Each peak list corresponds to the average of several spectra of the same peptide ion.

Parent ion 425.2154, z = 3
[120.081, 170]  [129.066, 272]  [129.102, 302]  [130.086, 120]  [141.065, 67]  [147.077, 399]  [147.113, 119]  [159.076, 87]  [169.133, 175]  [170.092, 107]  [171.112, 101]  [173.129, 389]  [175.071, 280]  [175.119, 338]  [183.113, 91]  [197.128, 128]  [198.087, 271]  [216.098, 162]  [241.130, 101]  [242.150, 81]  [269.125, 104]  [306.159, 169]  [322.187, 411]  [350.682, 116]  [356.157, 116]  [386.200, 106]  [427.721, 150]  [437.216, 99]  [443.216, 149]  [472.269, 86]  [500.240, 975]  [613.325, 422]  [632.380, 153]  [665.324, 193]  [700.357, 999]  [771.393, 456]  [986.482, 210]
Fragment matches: 175.119 is y1 +R | 306.159 is y2 +M | 443.216 is y3 +H | 500.240 is y4 +G | 613.325 is y5 +I | 700.357 is y6 +S | 350.682 is y6++ | 771.393 is y7 +A | 386.200 is y7++ | 986.482 is y10 +GGT | 175.071 is b2 +SS | 427.721 is y8-H2O++ | 147.077 is a2 | 141.065 is internal-GT-H2O | 159.076 is internal-GT | 171.112 is internal-LG | 198.087 is internal-GGT-H2O | 216.098 is internal-GGT
What it could be:
1. SSLGGTASIGHMR	0.99
Modifications: none; Elemental formula: C51H88N18O18S; Share of listed intensity explained: 63%; Backbone bonds with an ion: 9 of 12; Protein match: Desmoglein-1 (DSG1, Q02413); Residues the ladder does not order: G4-T6

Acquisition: The biological source of the sample is Homo sapiens. Acquired with HCD fragmentation.